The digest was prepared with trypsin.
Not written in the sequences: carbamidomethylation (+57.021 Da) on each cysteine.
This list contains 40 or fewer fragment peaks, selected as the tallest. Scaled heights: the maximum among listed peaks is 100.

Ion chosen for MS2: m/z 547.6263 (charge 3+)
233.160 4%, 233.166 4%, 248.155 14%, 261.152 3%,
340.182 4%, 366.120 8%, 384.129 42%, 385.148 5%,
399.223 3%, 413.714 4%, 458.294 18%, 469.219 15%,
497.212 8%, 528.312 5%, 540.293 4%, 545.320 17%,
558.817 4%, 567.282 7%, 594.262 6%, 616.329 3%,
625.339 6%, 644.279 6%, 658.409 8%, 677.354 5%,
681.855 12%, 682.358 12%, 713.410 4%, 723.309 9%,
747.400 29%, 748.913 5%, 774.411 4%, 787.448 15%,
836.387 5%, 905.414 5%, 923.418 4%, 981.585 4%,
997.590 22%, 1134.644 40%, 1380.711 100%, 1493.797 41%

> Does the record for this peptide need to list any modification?
Nope.

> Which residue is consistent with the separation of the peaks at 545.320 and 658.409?
A gap of 113.089 fits leucine or isoleucine (L/I), residue mass 113.084.

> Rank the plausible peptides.
FIMDHPIEISPLTK (confidence 99%)

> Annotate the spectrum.
a2 = 233.166, internal-PIE = 340.182, internal-MDH = 384.129, internal-SPLT = 399.223, y4 = 458.294, internal-IMDH = 497.212, y5 = 545.320, y10-H2O²⁺ = 558.817, y11-H2O²⁺ = 616.329, y11²⁺ = 625.339, b5 = 644.279, y6 = 658.409, y12-H2O²⁺ = 681.855, y12-H2O²⁺ isotope = 682.358, y13²⁺ = 747.400, y7 = 787.448, y9 = 997.590, y10 = 1134.644, y12 = 1380.711, y13 = 1493.797

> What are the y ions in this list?
y4, y5, y6, y7, y9, y10, y11, y12 and y13.